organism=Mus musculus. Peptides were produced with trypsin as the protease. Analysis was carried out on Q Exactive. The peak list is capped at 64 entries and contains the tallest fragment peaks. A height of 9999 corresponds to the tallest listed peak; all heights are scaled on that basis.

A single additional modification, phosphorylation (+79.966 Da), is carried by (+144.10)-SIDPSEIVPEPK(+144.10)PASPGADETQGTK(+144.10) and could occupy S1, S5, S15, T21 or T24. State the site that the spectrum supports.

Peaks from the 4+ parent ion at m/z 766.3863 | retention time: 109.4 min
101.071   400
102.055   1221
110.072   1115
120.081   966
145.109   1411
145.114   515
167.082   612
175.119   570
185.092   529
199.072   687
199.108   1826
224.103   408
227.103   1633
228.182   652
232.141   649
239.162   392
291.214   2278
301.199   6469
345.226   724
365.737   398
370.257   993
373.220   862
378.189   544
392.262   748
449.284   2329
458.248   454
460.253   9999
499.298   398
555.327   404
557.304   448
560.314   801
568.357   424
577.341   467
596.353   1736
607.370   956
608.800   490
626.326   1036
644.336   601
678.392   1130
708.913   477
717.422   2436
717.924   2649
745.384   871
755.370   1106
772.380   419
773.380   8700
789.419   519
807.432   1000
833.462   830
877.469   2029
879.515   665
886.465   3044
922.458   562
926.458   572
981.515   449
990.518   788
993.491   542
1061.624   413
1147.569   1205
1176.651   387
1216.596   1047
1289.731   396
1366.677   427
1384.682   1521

Putting the modification on S15 matches y5 at 678.392, y6 at 807.432 and y10 at 1147.569; putting it on T21 does not. S15, not T24, is consistent with y3 at 449.284, y5 at 678.392 and y10 at 1147.569. S15 accounts for b5 at 644.336, b6 at 773.380 and y15^2 at 926.458, which S5 cannot do. Modification site S15, peptide (+144.10)-SIDPSEIVPEPK(+144.10)PAS(+79.97)PGADETQGTK(+144.10).

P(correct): 99%
Labelled peaks: {"imm(Q)": 101.071, "imm(E)": 102.055, "whole tag": 145.109, "internal-PS-H2O": 167.082, "internal-PS": 185.092, "internal-PE-CO": 199.108, "internal-PE": 227.103, "b1": 232.141, "y1": 291.214, "b2": 345.226, "internal-PK(+144.10)": 370.257, "y2": 392.262, "y3": 449.284, "b3": 460.253, "internal-EPK(+144.10)": 499.298, "b4": 557.304, "y4-NH3": 560.314, "y4": 577.341, "internal-PEPK(+144.10)": 596.353, "y11-H3PO4^2": 608.800, "b5-H2O": 626.326, "b5": 644.336, "y5": 678.392, "a6": 745.384, "b6-H2O": 755.370, "b6": 773.380, "y6-H2O": 789.419, "y6": 807.432, "y15-H3PO4^2": 877.469, "b7": 886.465, "y7": 922.458, "y15^2": 926.458, "y17-H3PO4^2": 990.518, "y8": 993.491, "y10": 1147.569, "y11-H3PO4": 1216.596, "y13-H3PO4": 1384.682}